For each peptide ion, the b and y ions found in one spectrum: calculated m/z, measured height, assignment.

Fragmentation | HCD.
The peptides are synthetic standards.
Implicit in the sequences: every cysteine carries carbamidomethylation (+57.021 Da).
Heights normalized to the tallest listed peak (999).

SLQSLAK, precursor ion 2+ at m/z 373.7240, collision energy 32
{659.409, 70} = y6
{546.325, 849} = y5
{529.298, 999} = b5
{418.266, 639} = y4
{331.234, 260} = y3
{329.182, 440} = b3
{218.150, 749} = y2
{201.123, 589} = b2
{147.113, 889} = y1

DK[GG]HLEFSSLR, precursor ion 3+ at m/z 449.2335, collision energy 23
{988.521, 40} = y8
{884.426, 20} = b6
{851.462, 60} = y7
{738.378, 270} = y6
{737.358, 140} = b5
{615.833, 50} = y9(2+)
{609.336, 929} = y5
{608.315, 90} = b4
{529.749, 10} = b8(2+)
{494.764, 490} = y8(2+)
{486.233, 90} = b7(2+)
{462.267, 999} = y4
{442.717, 250} = b6(2+)
{426.235, 90} = y7(2+)
{375.235, 400} = y3
{369.693, 170} = y6(2+)
{369.182, 500} = b5(2+)
{358.172, 30} = b2
{305.171, 300} = y5(2+)
{304.661, 70} = b4(2+)
{288.203, 90} = y2
{248.119, 30} = b3(2+)
{231.637, 90} = y4(2+)
{188.121, 10} = y3(2+)
{175.119, 80} = y1

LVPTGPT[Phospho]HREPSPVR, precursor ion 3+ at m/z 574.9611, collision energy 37
{977.528, 120} = y8
{755.862, 120} = y13(2+)
{684.367, 230} = y6
{656.812, 240} = y11(2+)
{555.325, 689} = y5
{489.267, 999} = y8(2+)
{371.240, 120} = y3
{213.160, 320} = b2
{186.124, 60} = y3(2+)
{175.119, 739} = y1

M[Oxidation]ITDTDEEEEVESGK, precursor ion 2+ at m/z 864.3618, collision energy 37
{1467.597, 300} = y13
{1366.549, 260} = y12
{1251.522, 210} = y11
{1150.475, 270} = y10
{1035.448, 300} = y9
{906.405, 320} = y8
{777.362, 400} = y7
{648.320, 450} = y6
{578.249, 40} = b5
{519.277, 669} = y5
{477.201, 100} = b4
{420.209, 849} = y4
{362.174, 400} = b3
{291.166, 999} = y3
{261.127, 989} = b2
{204.134, 440} = y2
{147.113, 200} = y1